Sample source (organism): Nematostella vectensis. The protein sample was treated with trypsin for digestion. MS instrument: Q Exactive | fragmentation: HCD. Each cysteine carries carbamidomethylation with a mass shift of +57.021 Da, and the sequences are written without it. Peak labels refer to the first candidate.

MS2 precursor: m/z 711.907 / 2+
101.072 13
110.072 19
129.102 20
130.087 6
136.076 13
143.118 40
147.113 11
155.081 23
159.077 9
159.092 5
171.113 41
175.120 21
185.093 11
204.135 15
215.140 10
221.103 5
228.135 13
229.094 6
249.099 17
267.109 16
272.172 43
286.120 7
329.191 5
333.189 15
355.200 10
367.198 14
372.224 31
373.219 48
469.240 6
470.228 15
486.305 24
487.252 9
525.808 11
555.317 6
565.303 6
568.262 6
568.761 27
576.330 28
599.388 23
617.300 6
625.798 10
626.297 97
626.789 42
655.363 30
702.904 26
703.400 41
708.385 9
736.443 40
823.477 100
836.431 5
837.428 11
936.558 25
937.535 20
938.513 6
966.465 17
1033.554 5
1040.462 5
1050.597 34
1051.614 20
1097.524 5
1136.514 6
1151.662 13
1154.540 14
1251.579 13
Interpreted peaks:
175.120,y1 +R
272.172,y2 +P
373.219,y3 +T
486.305,y4 +L
599.388,y5 +L
736.443,y6 +H
823.477,y7 +S
936.558,y8 +I
655.363,y12^2
171.113,b2 +IG
487.252,b5 +TTN
1050.597,b10
525.808,b10^2
576.330,b11^2 +T
355.200,b4-18
469.240,b5-18
470.228,b5-17
143.118,a2
702.904,precursor-18^2
703.400,precursor-17^2
159.077,internal-GT
215.140,internal-LT
228.135,internal-NI
110.072,imm. H
Shortlist:
1. IGTTNISHLLTPR	0.99
Share of listed intensity explained: 53%
Bond coverage: 10 of 12
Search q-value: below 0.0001
Source protein: Dimethylglycine dehydrogenase, mitochondrial (NEMVEDRAFT_v1g243380, A7S7H8)
Position in protein: 564-576
Species: Nematostella vectensis
Residues whose order the peaks leave open: T3-N5